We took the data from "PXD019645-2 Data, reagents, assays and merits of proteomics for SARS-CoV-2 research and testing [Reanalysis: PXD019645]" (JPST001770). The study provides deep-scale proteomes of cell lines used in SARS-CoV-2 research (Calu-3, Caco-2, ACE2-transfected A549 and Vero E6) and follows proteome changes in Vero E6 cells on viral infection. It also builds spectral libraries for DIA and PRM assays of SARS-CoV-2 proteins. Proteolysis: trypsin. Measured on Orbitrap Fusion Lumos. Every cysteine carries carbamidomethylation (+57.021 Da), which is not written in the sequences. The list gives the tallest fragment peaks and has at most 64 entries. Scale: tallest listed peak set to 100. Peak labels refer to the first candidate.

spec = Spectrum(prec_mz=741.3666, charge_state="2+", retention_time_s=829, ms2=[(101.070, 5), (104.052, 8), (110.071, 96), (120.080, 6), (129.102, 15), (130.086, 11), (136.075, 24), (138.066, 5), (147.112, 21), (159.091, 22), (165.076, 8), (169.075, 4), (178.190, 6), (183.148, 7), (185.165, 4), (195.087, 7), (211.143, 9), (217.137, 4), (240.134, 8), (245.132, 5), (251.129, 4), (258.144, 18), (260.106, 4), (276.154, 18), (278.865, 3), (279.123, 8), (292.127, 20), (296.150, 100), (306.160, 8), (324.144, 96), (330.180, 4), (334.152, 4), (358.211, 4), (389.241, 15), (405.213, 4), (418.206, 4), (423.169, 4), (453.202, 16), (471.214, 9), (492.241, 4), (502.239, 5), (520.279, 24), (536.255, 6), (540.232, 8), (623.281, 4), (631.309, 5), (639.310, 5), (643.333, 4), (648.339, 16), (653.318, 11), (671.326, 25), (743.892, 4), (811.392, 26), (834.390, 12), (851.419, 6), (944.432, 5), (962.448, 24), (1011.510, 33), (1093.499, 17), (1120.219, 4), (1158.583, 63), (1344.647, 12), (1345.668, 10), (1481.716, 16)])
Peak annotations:
  147.112 y_1 +K
  276.154 y_2 +E
  389.241 y_3 +L
  520.279 y_4 +M
  648.339 y_5 +Q
  811.392 y_6 +Y
  1011.510 y_8 +SI
  1158.583 y_9 +F
  1344.647 y_10 +W
  324.144 b_2 +HW
  471.214 b_3 +F
  671.326 b_5 +SI
  834.390 b_6 +Y
  962.448 b_7 +Q
  1093.499 b_8 +M
  129.102 y_1-18
  130.086 y_1-17
  258.144 y_2-18
  631.309 y_5-17
  453.202 b_3-18
  540.232 b_4-18
  653.318 b_5-18
  944.432 b_7-18
  296.150 a_2
  643.333 a_5
  1481.716 parent
  217.137 internal ML-28
  245.132 internal ML
  260.106 internal QM
  292.127 internal YQ
  306.160 internal WF-28
  334.152 internal WF
  405.213 internal IYQ
  423.169 internal YQM
  492.241 internal SIYQ
  536.255 internal IYQM
  101.070 imm(Q)
  104.052 imm(M)
  110.071 imm(H)
  120.080 imm(F)
  136.075 imm(Y)
  159.091 imm(W)
Top candidate: HWFSIYQMLEK (0.99)
Mods: none
Molecular formula: C71H100N16O17S
Mass error: +0.9 ppm
Share of listed intensity explained: 87%
Measured neutral mass: 1480.719 Da
Residues whose order the peaks leave open: S4-I5